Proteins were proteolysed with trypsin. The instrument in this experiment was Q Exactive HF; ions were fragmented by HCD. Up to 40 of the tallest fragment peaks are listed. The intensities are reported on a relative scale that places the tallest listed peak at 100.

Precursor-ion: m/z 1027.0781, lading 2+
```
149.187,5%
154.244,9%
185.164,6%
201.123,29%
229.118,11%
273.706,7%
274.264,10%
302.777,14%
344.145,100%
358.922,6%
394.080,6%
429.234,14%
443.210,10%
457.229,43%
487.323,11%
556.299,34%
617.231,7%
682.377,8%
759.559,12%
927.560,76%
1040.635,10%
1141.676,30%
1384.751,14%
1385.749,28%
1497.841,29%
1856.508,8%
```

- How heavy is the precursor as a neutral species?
  By the relation M = (m/z − 1.00728) × 2, M is 2052.142 Da.

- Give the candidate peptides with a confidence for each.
  1. DLDIVINETLPTLEQLVK - 0.99

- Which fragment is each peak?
  487.32: y4; 927.56: y8; 1040.64: y9; 1141.68: y10; 1384.75: y12; 1497.84: y13; 229.12: b2; 344.15: b3; 457.23: b4; 556.30: b5; 201.12: a2; 429.23: a4; 682.38: int(PTLEQL)